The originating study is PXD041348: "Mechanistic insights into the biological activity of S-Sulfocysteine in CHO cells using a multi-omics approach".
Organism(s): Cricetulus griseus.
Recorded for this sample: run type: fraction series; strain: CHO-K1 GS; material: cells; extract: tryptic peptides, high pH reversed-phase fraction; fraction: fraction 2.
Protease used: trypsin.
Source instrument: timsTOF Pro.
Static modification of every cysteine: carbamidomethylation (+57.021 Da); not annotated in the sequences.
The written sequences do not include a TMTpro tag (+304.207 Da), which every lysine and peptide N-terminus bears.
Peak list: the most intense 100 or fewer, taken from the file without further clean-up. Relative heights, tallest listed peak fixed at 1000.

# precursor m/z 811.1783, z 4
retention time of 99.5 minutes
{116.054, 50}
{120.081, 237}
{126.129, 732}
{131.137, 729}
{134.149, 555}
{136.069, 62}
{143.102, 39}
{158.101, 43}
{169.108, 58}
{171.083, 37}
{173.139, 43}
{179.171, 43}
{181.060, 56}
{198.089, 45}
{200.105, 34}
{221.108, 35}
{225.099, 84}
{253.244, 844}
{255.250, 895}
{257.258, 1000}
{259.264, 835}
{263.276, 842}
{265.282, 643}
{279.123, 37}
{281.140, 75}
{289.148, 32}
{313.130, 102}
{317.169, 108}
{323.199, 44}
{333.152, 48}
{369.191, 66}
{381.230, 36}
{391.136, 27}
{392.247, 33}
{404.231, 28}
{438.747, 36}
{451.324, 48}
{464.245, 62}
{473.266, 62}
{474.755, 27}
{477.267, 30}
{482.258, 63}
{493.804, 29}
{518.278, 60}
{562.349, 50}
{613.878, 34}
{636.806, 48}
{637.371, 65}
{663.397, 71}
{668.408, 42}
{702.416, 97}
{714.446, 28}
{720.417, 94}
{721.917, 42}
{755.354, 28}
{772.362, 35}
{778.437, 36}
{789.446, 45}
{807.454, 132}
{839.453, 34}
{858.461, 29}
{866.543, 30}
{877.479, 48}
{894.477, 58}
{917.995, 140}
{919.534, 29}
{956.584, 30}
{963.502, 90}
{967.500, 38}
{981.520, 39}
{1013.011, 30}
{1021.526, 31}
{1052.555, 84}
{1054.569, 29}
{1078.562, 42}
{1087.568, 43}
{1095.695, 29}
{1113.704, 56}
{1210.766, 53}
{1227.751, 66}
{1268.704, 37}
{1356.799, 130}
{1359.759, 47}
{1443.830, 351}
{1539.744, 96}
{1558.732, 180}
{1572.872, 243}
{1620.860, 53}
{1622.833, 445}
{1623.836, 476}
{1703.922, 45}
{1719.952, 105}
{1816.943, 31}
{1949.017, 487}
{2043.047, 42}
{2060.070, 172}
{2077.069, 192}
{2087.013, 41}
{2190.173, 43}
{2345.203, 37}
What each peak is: 451.32 (y1+); 1113.70 (y4+); 1227.75 (y5+); 1356.80 (y6+); 1443.83 (y7+); 1572.87 (y8+); 1719.95 (y9+); 918.00 (y10++); 1949.02 (y11+); 2077.07 (y12+); 2190.17 (y13+); 392.25 (b1+); 562.35 (b3+); 663.40 (b4+); 720.42 (b5+); 807.45 (b6+); 894.48 (b7+); 981.52 (b8+); 1052.56 (b9+); 1095.70 (y4-H2O+); 778.44 (y8-NH3++); 1816.94 (y10-H2O+); 2060.07 (y12-NH3+); 702.42 (b5-H2O+); 789.45 (b6-H2O+); 963.50 (b8-H2O+); 120.08 (imm(F)); 126.13 (reporter); 131.14 (reporter); 134.15 (reporter)
Ranked matches:
1. SLGTGSSSALQNDFESENTKEK (prob. 0.99)
Molecular formula: C119[13C]21H228N30[15N]6O50; Calculated monoisotopic mass: 3240.6932 Da; Bond coverage: 18 of 21